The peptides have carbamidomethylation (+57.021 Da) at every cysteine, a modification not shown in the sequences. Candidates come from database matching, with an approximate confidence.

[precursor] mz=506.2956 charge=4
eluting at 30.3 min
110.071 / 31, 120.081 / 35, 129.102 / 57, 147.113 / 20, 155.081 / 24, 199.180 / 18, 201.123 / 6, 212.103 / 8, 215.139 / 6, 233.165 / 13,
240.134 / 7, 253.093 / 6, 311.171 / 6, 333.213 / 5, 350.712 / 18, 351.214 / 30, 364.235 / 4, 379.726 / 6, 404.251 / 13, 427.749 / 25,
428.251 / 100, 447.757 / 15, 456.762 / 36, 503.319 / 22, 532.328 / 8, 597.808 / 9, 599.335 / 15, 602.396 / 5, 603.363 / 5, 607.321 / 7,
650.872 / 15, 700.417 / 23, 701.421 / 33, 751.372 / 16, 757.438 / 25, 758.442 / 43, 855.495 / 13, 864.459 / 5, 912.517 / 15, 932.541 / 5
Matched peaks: imm H (110.07), y1-H2O (129.10), y1 (147.11), a2 (199.18), b4^2+ (240.13), y3 (333.21), b3 (364.24), y4 (404.25), y5 (503.32), y16^3+ (599.34), b5 (607.32), y9 (932.54)
Potential peptides:
#1 LLHDQIEKLSDKVVASVK (confidence 0.99)
Modifications: none
Calculated monoisotopic mass: 2021.1521 Da
Precursor error: +0.6 ppm
Matched intensity: 27%
Backbone bonds with an ion: 9 of 17
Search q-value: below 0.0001
Order taken from the database: I6-L9, S10-V13, S16-V17

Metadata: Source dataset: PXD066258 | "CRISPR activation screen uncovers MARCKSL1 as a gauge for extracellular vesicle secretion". The sample originates from Homo sapiens. Digestion of the proteins employed trypsin. The fragments were produced by HCD.